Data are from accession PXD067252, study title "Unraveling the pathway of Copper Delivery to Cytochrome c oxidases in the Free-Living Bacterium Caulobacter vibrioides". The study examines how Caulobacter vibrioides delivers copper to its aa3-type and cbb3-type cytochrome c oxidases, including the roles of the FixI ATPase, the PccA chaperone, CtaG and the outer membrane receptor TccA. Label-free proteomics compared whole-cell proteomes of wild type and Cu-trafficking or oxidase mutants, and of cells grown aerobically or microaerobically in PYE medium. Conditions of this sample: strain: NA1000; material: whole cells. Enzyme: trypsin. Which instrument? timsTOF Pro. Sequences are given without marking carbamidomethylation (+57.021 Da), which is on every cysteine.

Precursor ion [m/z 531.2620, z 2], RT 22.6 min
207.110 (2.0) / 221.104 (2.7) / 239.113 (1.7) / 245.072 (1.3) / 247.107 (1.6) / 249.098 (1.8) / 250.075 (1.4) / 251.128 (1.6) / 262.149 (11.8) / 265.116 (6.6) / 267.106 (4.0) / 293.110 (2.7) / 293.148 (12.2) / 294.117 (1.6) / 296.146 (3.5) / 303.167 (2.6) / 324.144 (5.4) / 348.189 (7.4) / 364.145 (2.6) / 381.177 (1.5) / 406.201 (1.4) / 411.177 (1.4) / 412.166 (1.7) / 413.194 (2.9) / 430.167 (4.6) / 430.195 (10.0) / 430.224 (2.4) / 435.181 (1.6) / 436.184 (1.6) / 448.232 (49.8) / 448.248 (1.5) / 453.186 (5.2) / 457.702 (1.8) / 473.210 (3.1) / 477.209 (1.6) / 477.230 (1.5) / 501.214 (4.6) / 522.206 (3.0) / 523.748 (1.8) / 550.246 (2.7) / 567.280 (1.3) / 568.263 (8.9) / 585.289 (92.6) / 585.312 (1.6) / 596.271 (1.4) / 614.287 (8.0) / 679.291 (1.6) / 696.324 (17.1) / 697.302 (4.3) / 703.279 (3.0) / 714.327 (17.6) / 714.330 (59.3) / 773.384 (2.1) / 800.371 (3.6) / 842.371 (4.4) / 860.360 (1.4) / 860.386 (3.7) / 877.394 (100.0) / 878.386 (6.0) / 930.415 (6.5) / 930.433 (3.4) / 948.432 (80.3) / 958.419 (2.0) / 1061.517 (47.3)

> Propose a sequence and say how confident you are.
LAYEHWSR - confident, 99%

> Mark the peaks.
mz,ion
262.149,y2 +SR
448.232,y3 +W
585.289,y4 +H
293.148,y4++
714.330,y5 +E
877.394,y6 +Y
948.432,y7 +A
348.189,b3 +LAY
477.230,b4 +E
614.287,b5 +H
800.371,b6 +W
430.224,y3-H2O
567.280,y4-H2O
568.263,y4-NH3
696.324,y5-H2O
697.302,y5-NH3
860.360,y6-NH3
430.195,y6-H2O++
930.415,y7-H2O
1061.517,parent
239.113,internal EH-CO
249.098,internal EH-H2O
265.116,internal YE-CO
267.106,internal EH
293.110,internal YE
324.144,internal HW
411.177,internal HWS
453.186,internal EHW

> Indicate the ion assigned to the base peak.
The peak at m/z 877.394 is y6: the last 6 residues (YEHWSR), charge 1+.

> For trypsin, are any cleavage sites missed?
Missed cleavages: none.

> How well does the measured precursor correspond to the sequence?
The deviation from the calculated m/z of 531.2618 is +0.4 ppm.